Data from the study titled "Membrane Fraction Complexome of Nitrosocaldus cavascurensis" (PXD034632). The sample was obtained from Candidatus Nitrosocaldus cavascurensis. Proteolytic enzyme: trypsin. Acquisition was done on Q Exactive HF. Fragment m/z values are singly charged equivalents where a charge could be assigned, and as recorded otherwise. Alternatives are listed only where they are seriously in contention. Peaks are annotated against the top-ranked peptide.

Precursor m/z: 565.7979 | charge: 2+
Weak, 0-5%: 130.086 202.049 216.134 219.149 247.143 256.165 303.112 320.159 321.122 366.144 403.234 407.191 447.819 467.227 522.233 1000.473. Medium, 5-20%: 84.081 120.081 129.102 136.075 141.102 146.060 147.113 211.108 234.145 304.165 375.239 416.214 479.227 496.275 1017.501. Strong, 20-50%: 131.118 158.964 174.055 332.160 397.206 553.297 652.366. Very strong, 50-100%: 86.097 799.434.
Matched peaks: 147.11 = y1 +K; 234.15 = y2 +S; 397.21 = y3 +Y; 496.28 = y4 +V; 553.30 = y5 +G; 652.37 = y6 +V; 799.43 = y7 +F; 1017.50 = y8 +W(diox); 332.16 = b2 +LW(diox); 479.23 = b3 +F; 129.10 = y1-H2O; 130.09 = y1-NH3; 216.13 = y2-H2O; 1000.47 = y8-NH3; 304.17 = a2; 219.15 = internal FV-CO; 247.14 = internal FV; 256.17 = internal VGV; 320.16 = internal GVY; 366.14 = internal W(diox)F; 403.23 = internal FVGV; 407.19 = internal GVYS; 522.23 = internal W(diox)FVG; 84.08 = Imm-K-NH3; 86.10 = Imm-L/I; 120.08 = Imm-F; 136.08 = Imm-Y
Peptide: LW(diox)FVGVYSK (probable)
Mods: dioxidation on W2 | Formula: C56H79N11O14 | Calculated monoisotopic mass: 1129.5808 Da | Matched intensity: 75% | Backbone bonds with an ion: 8 of 8 | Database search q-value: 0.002 | Protein match: Uncharacterized protein (NCAV_1290, A0A2K5AS50) | Protein's organism: Candidatus Nitrosocaldus | Order not fixed by the main ion series: none